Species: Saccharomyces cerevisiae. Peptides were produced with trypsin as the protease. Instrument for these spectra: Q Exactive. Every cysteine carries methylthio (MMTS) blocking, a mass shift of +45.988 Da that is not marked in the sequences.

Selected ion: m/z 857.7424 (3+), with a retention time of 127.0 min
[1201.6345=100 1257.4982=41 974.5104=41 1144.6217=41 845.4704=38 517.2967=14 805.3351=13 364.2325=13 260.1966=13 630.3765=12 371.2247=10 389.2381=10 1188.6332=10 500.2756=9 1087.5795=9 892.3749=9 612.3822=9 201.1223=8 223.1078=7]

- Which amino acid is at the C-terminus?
  K = lysine.

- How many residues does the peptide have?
  Peptide length = 23 residues.

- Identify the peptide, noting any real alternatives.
  1) M[Oxidation]DKSPTESYSDIGGLESQIQEIK | confident

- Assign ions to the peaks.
  1201.63: y11, 1257.50: b11, 974.51: y8, 1144.62: y10, 845.47: y7, 517.30: y4, 805.34: b7, 260.20: y2, 630.38: y5, 371.22: y3-H2O, 389.24: y3, 500.28: y4-NH3, 1087.58: y9, 892.37: b8

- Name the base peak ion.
  At m/z 1201.6345: y11, corresponding to the last 11 residues (GGLESQIQEIK), charge 1+.

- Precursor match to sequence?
  theoretical_mz=857.7425; error=-0.2 ppm.

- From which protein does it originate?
  26S proteasome regulatory subunit 4 homolog (RPT2, P40327), residues 173 to 195.

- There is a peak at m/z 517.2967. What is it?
  Ion y4 is the peak at m/z 517.2967: the last 4 residues (QEIK), charge 1+.